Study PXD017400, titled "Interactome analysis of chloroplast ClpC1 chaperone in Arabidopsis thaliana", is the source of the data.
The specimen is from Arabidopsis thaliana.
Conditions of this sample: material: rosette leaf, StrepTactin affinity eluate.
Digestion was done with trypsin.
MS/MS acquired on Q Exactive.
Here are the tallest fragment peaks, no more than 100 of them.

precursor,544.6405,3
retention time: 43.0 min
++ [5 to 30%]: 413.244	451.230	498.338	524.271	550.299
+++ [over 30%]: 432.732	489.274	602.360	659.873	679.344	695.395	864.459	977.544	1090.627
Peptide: EIADILLK(+57.02)EVFER [90%]
Modified residues: carbamidomethylation on K8; Theoretical neutral mass: 1630.8930 Da; Bonds covered: 9 of 12; Neutral mass: 1630.900 Da
Peak labels:
  432.73 y6^2+
  451.23 y3
  489.27 y7^2+
  524.27 b5-H2O
  550.30 y4
  602.36 y9^2+
  659.87 y10^2+
  679.34 y5
  695.40 y11^2+
  864.46 y6
  977.54 y7
  1090.63 y8